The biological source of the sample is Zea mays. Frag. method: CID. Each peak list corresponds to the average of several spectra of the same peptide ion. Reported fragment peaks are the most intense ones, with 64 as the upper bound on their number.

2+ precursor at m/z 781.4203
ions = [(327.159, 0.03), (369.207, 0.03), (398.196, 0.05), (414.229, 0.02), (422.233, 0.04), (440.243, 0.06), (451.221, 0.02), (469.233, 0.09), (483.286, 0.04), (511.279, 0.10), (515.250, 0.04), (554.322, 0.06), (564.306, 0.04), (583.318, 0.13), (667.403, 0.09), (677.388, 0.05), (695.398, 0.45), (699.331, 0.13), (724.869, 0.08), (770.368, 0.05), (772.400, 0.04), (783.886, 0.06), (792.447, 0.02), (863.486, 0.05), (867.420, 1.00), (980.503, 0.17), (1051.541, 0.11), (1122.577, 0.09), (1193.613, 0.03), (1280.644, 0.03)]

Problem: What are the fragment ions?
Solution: 515.250 y4, 699.331 y6 +PS, 770.368 y7 +A, 867.420 y8 +P, 980.503 y9 +L, 1051.541 y10 +A, 1122.577 y11 +A, 1193.613 y12 +A, 1280.644 y13 +S, 724.869 y15 2+ +PA, 369.207 b4, 440.243 b5 +A, 511.279 b6 +A, 695.398 b8 +AL, 792.447 b9 +P, 863.486 b10 +A, 422.233 b5-H2O, 564.306 b7-H2O, 677.388 b8-H2O, 483.286 a6, 667.403 a8, 772.400 prec-H2O 2+, 327.159 PASA internal, 398.196 PASAA internal, 469.233 PASAAA internal

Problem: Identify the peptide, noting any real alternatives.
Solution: {"LPASAAALPAPSPQDR": "99%"}

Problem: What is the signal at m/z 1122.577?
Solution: For m/z 1122.577, the assignment is y11: the last 11 residues (AALPAPSPQDR), charge 1+.

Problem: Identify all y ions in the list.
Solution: y4, y6, y7, y8, y9, y10, y11, y12, y13 and y15.